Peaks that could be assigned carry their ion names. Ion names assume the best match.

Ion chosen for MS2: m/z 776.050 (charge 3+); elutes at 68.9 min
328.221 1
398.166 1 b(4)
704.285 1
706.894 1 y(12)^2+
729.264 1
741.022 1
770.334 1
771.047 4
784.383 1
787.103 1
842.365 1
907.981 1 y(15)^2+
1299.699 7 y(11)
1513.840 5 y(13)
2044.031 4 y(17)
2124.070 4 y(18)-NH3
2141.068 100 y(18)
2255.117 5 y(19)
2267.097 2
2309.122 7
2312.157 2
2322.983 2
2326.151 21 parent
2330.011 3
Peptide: ANPDNDWTLPQEIVDKTIEK (good)
PTMs: none
Chemical formula: C102H160N26O36
Bonds covered: 8 of 19

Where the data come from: The protease used was trypsin.